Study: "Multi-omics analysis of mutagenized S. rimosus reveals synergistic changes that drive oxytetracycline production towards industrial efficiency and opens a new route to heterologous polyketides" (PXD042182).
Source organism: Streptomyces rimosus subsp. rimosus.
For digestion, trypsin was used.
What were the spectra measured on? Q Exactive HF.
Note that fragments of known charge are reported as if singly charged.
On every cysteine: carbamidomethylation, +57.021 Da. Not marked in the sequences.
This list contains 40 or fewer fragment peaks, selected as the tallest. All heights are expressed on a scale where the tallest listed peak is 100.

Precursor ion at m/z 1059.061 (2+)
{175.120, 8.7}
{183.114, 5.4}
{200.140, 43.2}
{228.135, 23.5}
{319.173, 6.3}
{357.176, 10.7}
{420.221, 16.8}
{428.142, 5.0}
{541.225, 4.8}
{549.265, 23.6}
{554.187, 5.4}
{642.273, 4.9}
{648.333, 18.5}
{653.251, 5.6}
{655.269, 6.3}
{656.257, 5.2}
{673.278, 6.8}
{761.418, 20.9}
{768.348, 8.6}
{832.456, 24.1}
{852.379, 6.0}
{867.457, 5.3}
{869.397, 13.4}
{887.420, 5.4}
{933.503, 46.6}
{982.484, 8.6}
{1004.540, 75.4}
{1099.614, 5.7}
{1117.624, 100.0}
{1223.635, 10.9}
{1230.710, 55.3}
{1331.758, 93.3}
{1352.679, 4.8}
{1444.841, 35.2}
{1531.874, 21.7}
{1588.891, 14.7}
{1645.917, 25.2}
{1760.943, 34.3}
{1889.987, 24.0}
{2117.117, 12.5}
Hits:
  NIEDGGSLTILATALVETGSR	99%
Molecular formula: C89H153N25O34
Calculated mass: 2116.1012 Da
Explained intensity: 93%
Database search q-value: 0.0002
Protein: Transcription termination factor Rho (rho, A0ABY3YY75)
Location: 558-578
Taxon: Streptomyces rimosus
Neutral mass: 2116.107 Da
Order not fixed by the main ion series: N1-I2, G19-S20
Fragment annotation:
175.120	y1
319.173	y3
420.221	y4
549.265	y5
648.333	y6
761.418	y7
832.456	y8
933.503	y9
1004.540	y10
1117.624	y11
1230.710	y12
1331.758	y13
1444.841	y14
1531.874	y15
1588.891	y16
1645.917	y17
1760.943	y18
1889.987	y19
228.135	b2
357.176	b3
673.278	b7
887.420	b9
1099.614	y11-H2O
655.269	b7-H2O
656.257	b7-NH3
768.348	b8-H2O
869.397	b9-H2O
982.484	b10-H2O
200.140	a2
2117.117	precursor